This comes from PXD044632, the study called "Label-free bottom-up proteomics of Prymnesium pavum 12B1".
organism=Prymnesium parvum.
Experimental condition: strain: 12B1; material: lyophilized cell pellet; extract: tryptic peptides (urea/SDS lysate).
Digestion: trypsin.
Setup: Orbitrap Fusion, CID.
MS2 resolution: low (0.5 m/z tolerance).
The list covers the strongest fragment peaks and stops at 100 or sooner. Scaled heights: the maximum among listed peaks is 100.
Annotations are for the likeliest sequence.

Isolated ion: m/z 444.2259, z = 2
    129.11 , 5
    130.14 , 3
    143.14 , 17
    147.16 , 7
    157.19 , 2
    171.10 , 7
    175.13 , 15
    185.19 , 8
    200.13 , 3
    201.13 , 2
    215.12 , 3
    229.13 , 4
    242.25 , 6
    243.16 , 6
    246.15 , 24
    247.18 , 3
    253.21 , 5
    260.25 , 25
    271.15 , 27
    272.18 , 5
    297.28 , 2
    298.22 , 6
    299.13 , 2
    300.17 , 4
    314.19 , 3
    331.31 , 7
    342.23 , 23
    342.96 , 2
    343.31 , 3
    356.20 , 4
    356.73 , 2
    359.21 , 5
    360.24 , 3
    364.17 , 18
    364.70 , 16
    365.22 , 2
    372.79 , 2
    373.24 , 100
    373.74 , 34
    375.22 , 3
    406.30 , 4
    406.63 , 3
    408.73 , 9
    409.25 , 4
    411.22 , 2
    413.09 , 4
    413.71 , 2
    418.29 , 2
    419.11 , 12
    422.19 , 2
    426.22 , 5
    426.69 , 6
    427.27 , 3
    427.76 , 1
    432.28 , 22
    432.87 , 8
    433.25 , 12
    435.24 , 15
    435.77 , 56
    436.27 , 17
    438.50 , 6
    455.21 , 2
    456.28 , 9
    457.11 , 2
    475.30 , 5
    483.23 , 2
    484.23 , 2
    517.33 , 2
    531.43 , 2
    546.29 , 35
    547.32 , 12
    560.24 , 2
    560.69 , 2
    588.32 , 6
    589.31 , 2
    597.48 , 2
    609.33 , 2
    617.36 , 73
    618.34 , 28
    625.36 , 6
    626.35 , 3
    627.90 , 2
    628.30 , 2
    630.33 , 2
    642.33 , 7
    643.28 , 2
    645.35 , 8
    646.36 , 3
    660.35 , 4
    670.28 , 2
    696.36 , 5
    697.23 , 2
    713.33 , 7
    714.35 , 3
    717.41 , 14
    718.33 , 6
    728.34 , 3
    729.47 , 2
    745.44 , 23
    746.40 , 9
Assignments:
y1 +R: 175.13
y2 +A: 246.15
y3 +W: 432.28
y4 +N: 546.29
y5 +A: 617.36
y6 +Q: 745.44
y6(2+): 373.24
y7(2+) +A: 408.73
b2 +AA: 143.14
b3 +Q: 271.15
b4 +A: 342.23
b5 +N: 456.28
b6 +W: 642.33
b7 +A: 713.33
y2-NH3: 229.13
y6-NH3: 728.34
b3-H2O: 253.21
b6-NH3: 625.36
b7-NH3: 696.36
a3: 243.16
parent-H2O(2+): 435.24
b5 iso1: 457.11
y4 iso1: 547.32
y5 iso1: 618.34
b6-NH3 iso1: 626.35
b6 iso1: 643.28
b7-NH3 iso1: 697.23
b7 iso1: 714.35
y6 iso1: 746.40
Peptide: AAQANWAR
Est. probability: 0.99
Close rivals: none
Monoisotopic mass: 886.4409 Da; Error: -4.2 ppm; Matched intensity: 54%; Backbone bonds with an ion: 7 of 7; Source protein: Uncharacterized protein (AB1Y20_011558, A0AB34IJH0); Residues: 72-79